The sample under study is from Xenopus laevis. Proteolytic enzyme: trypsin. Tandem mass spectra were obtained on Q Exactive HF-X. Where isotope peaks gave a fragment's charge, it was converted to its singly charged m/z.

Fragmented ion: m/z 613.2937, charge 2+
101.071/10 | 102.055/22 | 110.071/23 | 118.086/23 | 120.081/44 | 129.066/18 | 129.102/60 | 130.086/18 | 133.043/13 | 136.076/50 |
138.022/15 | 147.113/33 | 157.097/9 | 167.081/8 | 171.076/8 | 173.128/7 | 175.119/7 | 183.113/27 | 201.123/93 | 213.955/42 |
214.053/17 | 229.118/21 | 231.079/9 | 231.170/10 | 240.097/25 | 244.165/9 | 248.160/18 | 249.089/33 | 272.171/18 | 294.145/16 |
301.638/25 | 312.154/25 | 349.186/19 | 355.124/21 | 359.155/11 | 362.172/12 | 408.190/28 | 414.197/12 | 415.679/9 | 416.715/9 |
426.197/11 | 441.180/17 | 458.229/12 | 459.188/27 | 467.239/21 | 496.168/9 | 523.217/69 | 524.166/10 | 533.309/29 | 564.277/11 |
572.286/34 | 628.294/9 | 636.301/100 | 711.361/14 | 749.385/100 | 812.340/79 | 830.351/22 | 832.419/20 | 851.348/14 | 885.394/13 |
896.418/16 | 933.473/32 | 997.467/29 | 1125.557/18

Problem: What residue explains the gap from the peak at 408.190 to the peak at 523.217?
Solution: gap=115.027; residue=aspartate (D); residue mass=115.027

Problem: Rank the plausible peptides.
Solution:
1. EVTM[Oxidation]ILDC[Carbamidomethyl]TK (0.99)

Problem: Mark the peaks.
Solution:
- y1 +K, 147.113
- y2 +T, 248.160
- y3 +C[Carbamidomethyl], 408.190
- y4 +D, 523.217
- y5 +L, 636.301
- y6 +I, 749.385
- y7 +M[Oxidation], 896.418
- y8 +T, 997.467
- b2 +EV, 229.118
- y1-H2O, 129.102
- y1-NH3, 130.086
- y7-CH4SO, 832.419
- y8-CH4SO, 933.473
- b3-H2O, 312.154
- b4-H2O, 459.188
- a1, 102.055
- a2, 201.123
- int TM[Oxidation]I, 362.172
- imm(C(cam)), 133.043